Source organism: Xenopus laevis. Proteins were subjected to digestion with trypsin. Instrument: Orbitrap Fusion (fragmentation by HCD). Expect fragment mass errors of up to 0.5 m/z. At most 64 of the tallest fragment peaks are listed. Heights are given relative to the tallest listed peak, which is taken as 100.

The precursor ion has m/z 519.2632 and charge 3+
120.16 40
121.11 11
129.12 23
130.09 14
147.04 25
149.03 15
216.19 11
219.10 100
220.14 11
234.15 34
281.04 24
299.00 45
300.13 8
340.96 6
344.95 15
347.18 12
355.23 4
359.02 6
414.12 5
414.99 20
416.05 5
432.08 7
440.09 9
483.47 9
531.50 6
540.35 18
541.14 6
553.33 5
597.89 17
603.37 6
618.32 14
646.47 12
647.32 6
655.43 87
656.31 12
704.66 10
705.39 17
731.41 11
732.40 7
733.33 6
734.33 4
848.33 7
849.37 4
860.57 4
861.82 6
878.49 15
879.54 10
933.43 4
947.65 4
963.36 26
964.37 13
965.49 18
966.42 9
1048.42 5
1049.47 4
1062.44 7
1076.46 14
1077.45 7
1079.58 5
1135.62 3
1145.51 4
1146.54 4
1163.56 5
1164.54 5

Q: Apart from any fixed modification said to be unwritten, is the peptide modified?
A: No.

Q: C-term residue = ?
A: Lysine, symbol K.

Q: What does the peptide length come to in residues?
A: Number of residues: 13.

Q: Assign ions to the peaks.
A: 147.04: y1 +K | 234.15: y2 +S | 347.18: y3 +I | 618.32: y5 +RD | 731.41: y6 +I | 878.49: y7 +F | 440.09: y7^2 | 965.49: y8 +S | 483.47: y8^2 | 1079.58: y9 +N | 540.35: y9^2 | 597.89: y10^2 +D | 655.43: y11^2 +D | 129.12: y1-H2O | 216.19: y2-H2O | 646.47: y11-H2O^2 | 1076.46: b9-H2O | 219.10: a2 | 120.16: immonium F | 879.54: y7 M+1 | 966.42: y8 M+1

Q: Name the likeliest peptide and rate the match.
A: FVDDNSFIRDISK, probability 0.99